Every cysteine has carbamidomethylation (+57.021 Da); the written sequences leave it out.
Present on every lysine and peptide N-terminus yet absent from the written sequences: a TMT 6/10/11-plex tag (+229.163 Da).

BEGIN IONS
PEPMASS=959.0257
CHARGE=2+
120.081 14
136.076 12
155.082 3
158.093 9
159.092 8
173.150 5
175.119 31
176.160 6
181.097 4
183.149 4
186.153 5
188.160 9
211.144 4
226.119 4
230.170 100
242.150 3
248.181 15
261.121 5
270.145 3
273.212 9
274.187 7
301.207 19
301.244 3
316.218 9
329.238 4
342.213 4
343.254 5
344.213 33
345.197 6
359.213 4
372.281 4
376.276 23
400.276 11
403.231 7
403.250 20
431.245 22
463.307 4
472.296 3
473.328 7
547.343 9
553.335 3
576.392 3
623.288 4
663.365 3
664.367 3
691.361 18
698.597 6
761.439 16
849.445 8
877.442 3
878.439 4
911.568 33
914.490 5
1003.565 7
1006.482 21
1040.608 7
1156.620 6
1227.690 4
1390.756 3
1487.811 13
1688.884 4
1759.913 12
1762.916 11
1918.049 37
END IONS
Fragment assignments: no assignments
Peptide: unidentified
Measured neutral mass: 1916.037 Da

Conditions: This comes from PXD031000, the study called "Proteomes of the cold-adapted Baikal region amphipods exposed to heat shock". Proteolysis: trypsin. These spectra were measured on Q Exactive. Multiply charged fragments may be listed at their singly charged m/z, since the data were charge-deconvoluted.